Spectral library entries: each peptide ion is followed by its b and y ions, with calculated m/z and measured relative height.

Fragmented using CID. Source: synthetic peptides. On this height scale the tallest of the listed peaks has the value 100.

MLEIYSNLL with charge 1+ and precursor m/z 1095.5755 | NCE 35
964.4808 <100.0%> (b8)
964.5350 <100.0%> (y8)
851.3968 <19.4%> (b7)
851.4509 <19.4%> (y7)
609.3243 <8.5%> (y5)
650.3218 <7.8%> (b5)
722.4083 <7.2%> (y6)
737.3538 <4.5%> (b6)
487.2585 <2.3%> (b4)
374.1744 <1.4%> (b3)
446.2609 <0.6%> (y4)
359.2289 <0.4%> (y3)

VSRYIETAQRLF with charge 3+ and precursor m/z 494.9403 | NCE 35
563.3300 <100.0%> (y4)
659.3673 <63.5%> (b11^2+)
368.2110 <33.1%> (y6^2+)
460.7455 <31.8%> (b8^2+)
634.3671 <30.3%> (y5)
735.4148 <30.2%> (y6)
748.3988 <23.7%> (b6)
374.7030 <22.0%> (b6^2+)
435.2714 <21.0%> (y3)
489.2744 <19.9%> (y8^2+)
619.3562 <16.9%> (b5)
602.8253 <16.2%> (b10^2+)
425.2269 <12.2%> (b7^2+)
317.6872 <11.6%> (y5^2+)
166.0863 <10.7%> (y1)
524.7747 <8.9%> (b9^2+)
692.3726 <7.5%> (y11^2+)
849.4465 <6.5%> (b7)
279.1703 <6.4%> (y2)
310.1818 <5.7%> (b5^2+)
282.1686 <5.0%> (y4^2+)
432.7323 <5.0%> (y7^2+)
864.4574 <4.8%> (y7)
920.4836 <2.3%> (b8)
648.8566 <2.3%> (y10^2+)
570.8060 <2.1%> (y9^2+)
506.2722 <2.1%> (b4)
343.2088 <1.7%> (b3)
187.1077 <1.0%> (b2)
253.6397 <0.4%> (b4^2+)
172.1080 <0.1%> (b3^2+)
218.1394 <0.1%> (y3^2+)
977.5414 <0.1%> (y8)
1048.5422 <0.1%> (b9)
1140.6047 <0.1%> (y9)

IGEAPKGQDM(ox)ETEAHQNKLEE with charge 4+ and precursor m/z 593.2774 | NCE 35
484.7434 <100.0%> (y8^2+)
371.1925 <91.7%> (b4)
530.5631 <61.7%> (y13^3+)
887.8810 <56.5%> (y15^2+)
737.8276 <52.1%> (y12^2+)
664.3099 <48.4%> (y11^2+)
795.3411 <48.1%> (y13^2+)
741.6830 <47.6%> (b20^3+)
299.8190 <47.3%> (y7^3+)
300.1554 <47.3%> (b3)
634.9548 <46.0%> (y16^3+)
448.7273 <33.2%> (b9^2+)
449.2249 <33.2%> (y7^2+)
698.6689 <27.1%> (b19^3+)
599.7886 <26.5%> (y10^2+)
573.2493 <25.9%> (y14^3+)
701.8114 <25.8%> (b13^2+)
492.2208 <22.2%> (y12^3+)
171.1128 <22.2%> (b2)
760.3835 <20.9%> (y6)
537.5754 <20.1%> (b15^3+)
897.4424 <19.8%> (y7)
632.3250 <18.8%> (y5)
522.2449 <18.8%> (b10^2+)
990.9576 <14.8%> (b18^2+)
926.9102 <14.8%> (b17^2+)
1000.4549 <14.5%> (y17^2+)
781.4203 <13.3%> (b8)
805.8594 <9.5%> (b15^2+)
277.1030 <9.4%> (y2)
549.2647 <8.6%> (y9^2+)
896.4472 <8.4%> (b9)
391.2138 <8.4%> (b8^2+)
390.1871 <6.6%> (y3)
518.2820 <6.3%> (y4)
951.9285 <6.1%> (y16^2+)
737.3300 <6.0%> (b14^2+)
637.2901 <5.9%> (b12^2+)
968.4796 <4.9%> (y8)
653.3617 <3.8%> (b7)
869.8887 <3.1%> (b16^2+)
1035.9735 <3.0%> (y18^2+)
859.3703 <2.5%> (y14^2+)
400.1948 <2.5%> (y10^3+)
443.2090 <2.4%> (y11^3+)
468.2453 <1.8%> (b5)
380.6954 <1.6%> (y6^2+)
1097.5222 <1.3%> (y9)
1047.4996 <1.3%> (b19^2+)
1172.5253 <1.0%> (b11)
596.3402 <1.0%> (b6)
1043.4827 <0.8%> (b10)
1198.5698 <0.6%> (y10)
1738.7701 <0.5%> (b16)
586.7662 <0.4%> (b11^2+)
327.1845 <0.3%> (b7^2+)